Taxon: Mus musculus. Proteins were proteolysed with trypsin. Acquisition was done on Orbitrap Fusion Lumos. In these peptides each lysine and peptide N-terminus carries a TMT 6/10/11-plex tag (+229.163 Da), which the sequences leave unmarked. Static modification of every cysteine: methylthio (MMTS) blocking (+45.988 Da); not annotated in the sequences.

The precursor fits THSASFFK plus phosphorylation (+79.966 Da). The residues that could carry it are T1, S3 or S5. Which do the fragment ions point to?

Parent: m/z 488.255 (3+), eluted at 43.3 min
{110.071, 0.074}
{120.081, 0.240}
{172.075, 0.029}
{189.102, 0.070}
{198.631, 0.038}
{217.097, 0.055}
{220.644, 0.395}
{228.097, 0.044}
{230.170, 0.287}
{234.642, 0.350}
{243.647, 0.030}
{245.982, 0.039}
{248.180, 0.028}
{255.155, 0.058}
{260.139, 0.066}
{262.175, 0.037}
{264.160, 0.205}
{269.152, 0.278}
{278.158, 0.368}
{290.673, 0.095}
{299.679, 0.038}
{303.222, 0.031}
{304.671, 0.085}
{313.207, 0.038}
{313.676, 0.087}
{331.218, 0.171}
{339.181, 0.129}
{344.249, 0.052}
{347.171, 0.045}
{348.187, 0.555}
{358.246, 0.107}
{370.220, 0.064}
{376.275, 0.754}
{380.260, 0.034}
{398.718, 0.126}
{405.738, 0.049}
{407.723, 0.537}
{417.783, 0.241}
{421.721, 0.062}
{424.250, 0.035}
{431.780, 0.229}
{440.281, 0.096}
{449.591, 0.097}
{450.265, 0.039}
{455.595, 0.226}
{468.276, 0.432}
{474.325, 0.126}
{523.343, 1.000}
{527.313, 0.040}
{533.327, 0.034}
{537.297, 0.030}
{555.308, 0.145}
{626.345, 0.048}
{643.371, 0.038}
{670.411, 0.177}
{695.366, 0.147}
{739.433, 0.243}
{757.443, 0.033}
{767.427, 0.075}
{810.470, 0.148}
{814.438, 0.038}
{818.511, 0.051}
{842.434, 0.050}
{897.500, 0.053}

A fit to b3^2+ at 278.158, b4^2+ at 313.676 and b3 at 555.308 is obtained with S5 and not with S3. On the basis of b2^2+ at 234.642, b3^2+ at 278.158 and b2 at 468.276, the site that fits is S5, not T1. Result: site S5, THSAS[+79.9663]FFK.

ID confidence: 99%
Fragment ions: 110.07 -> imm(H) | 120.08 -> imm(F) | 230.17 -> tag ion | 234.64 -> b2^2+ | 262.18 -> y2^2+ | 269.15 -> b3-H2O^2+ | 278.16 -> b3^2+ | 303.22 -> a1 | 304.67 -> b4-H2O^2+ | 313.68 -> b4^2+ | 331.22 -> b1 | 348.19 -> b5-H3PO4^2+ | 370.22 -> y4-H3PO4^2+ | 376.28 -> y1 | 405.74 -> y5-H3PO4^2+ | 421.72 -> b6-H3PO4^2+ | 440.28 -> a2 | 450.27 -> b2-H2O | 455.60 -> precursor-H3PO4^3+ | 468.28 -> b2 | 523.34 -> y2 | 527.31 -> a3 | 537.30 -> b3-H2O | 555.31 -> b3 | 626.35 -> b4 | 670.41 -> y3 | 695.37 -> b5-H3PO4 | 739.43 -> y4-H3PO4 | 810.47 -> y5-H3PO4 | 842.43 -> b6-H3PO4 | 897.50 -> y6-H3PO4